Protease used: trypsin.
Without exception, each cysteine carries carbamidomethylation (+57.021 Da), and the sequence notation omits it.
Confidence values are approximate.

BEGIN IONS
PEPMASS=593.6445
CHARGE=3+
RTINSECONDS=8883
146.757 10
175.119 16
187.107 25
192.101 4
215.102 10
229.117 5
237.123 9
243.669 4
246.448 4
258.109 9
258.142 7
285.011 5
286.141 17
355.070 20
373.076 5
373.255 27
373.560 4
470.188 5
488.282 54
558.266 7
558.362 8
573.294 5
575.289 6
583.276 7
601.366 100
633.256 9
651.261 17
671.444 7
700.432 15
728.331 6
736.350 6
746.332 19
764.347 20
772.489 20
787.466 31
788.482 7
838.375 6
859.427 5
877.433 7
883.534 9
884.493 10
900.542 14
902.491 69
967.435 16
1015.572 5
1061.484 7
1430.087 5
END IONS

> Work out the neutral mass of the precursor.
Applying (m/z − 1.00728) × 3 yields 1777.912 Da.

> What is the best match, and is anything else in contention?
* YTEGAELIDSVLDVVR [firm, 99%]

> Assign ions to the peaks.
* 175.119 = y1
* 187.107 = internal SV
* 215.102 = internal DV
* 229.117 = internal ID
* 237.123 = a2
* 258.109 = internal EGA
* 373.255 = y3
* 488.282 = y4
* 601.366 = y5
* 633.256 = b6-18
* 651.261 = b6
* 700.432 = y6
* 736.350 = a7
* 746.332 = b7-18
* 764.347 = b7
* 787.466 = y7
* 877.433 = b8
* 902.491 = y8
* 1015.572 = y9
* 1061.484 = b10-18

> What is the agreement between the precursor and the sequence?
The deviation from the calculated m/z of 593.6439 is +1.1 ppm.

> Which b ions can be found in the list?
b6, b7 and b8.